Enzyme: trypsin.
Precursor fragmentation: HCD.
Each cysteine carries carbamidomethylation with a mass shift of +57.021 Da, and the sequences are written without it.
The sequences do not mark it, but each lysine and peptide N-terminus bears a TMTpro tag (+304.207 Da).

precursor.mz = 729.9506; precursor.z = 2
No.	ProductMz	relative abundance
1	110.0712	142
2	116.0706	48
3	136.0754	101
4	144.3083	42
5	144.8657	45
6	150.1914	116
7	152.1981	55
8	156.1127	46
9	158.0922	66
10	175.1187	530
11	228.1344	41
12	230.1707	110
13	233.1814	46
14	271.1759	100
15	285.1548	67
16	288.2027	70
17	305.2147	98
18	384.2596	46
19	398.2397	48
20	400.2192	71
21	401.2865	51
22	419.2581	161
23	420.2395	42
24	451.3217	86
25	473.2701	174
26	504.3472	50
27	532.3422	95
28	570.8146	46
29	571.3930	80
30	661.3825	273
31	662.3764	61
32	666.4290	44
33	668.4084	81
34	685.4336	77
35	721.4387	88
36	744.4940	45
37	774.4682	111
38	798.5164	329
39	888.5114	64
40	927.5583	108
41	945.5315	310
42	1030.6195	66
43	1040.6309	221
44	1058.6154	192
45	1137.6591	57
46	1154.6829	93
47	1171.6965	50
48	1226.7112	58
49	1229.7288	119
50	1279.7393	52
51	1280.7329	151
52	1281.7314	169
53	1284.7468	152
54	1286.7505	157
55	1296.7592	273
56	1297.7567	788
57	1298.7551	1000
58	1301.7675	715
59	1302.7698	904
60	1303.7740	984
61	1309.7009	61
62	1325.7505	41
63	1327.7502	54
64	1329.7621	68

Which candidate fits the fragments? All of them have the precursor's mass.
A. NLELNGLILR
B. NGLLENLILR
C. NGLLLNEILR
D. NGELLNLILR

Result: A, NLELNGLILR. Matched b and y ions per candidate: 15 for A, 8 for B, 7 for C and 8 for D.

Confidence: 99%
Fragment assignments:
158.09 → y1-NH3
175.12 → y1
271.18 → y2-NH3
285.15 → int(LNG)
288.20 → y2
305.21 → cleaved tag
384.26 → y3-NH3
398.24 → int(LNGL)
401.29 → y3
419.26 → b1
504.35 → a2
532.34 → b2
571.39 → y5
661.38 → b3
668.41 → y6-NH3
685.43 → y6
721.44 → parent-NH3^2+
774.47 → b4
798.52 → y7
888.51 → b5
927.56 → y8
945.53 → b6
1030.62 → a7
1058.62 → b7
1154.68 → b8-NH3
1171.70 → b8